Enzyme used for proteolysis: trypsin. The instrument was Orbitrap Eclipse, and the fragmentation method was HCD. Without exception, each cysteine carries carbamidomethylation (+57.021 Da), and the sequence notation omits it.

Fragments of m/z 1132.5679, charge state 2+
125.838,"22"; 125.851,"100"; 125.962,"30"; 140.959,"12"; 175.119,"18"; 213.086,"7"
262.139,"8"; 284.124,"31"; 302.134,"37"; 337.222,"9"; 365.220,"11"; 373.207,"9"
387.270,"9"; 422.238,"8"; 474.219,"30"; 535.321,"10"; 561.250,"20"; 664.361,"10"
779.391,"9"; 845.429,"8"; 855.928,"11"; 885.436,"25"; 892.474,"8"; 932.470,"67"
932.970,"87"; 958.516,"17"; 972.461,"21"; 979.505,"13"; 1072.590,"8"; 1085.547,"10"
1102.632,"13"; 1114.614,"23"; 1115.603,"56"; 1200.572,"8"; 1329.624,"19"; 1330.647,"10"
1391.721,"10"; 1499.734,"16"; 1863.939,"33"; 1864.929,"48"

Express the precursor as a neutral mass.
Computed: 2263.121 Da. Method: (m/z − 1.00728) × 2.

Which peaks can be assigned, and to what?
b(2)-H2O 213.086
y(2) 262.139
b(3)-H2O 284.124
b(3) 302.134
internal PGPL 365.220
internal PGPLG 422.238
y(4) 474.219
internal PGPLGI 535.321
y(5) 561.250
y(8) 885.436
y(18)++ 932.470
y(18)++ 13C 932.970
y(9) 972.461
y(10) 1085.547
y(11) 1200.572
y(12) 1329.624
y(14) 1499.734
y(18) 1863.939
y(18) 13C 1864.929

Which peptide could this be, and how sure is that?
ETAVPGPLGIEDISPNLSPDDK
Assignment confidence: 99%